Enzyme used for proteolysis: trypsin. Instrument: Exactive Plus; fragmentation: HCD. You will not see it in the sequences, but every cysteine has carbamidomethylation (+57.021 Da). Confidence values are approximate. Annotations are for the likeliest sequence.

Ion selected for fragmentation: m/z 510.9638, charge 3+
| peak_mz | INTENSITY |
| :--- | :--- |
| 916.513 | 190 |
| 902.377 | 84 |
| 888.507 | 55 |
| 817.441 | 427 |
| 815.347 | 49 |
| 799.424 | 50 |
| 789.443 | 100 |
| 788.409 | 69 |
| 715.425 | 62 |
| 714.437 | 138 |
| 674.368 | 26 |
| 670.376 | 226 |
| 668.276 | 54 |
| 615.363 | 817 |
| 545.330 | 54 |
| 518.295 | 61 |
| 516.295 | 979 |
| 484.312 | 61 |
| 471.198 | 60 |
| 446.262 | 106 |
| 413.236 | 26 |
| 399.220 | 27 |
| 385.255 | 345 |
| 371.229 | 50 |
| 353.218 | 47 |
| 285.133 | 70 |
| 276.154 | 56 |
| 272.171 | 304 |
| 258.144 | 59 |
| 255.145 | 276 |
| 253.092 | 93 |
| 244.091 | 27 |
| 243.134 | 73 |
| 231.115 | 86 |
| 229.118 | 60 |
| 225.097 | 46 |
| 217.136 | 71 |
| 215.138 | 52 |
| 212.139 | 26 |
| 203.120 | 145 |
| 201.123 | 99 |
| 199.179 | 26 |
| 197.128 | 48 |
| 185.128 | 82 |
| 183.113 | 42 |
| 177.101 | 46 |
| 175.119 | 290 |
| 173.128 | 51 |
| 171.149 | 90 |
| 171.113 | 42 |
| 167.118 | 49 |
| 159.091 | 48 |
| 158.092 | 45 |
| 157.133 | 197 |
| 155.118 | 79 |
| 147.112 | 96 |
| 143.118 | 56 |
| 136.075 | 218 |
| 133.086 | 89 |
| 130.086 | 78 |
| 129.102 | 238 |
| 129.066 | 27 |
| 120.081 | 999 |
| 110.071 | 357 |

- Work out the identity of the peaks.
    175.119 y1 +R
  272.171 y2 +P
  385.255 y3 +I
  516.295 y4 +M
  615.363 y5 +V
  714.437 y6 +V
  371.229 b3 +KLE
  484.312 b4 +L
  670.376 b6 +EG
  817.441 b7 +F
  916.513 b8 +V
  158.092 y1-NH3
  255.145 y2-NH3
  353.218 b3-H2O
  203.120 internal-VM-CO
  215.138 internal-LE-CO
  231.115 internal-VM
  243.134 internal-LE
  120.081 imm. F

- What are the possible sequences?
    KLELEGFVVMIPR (99%)

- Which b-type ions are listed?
  b3, b4, b6, b7 and b8.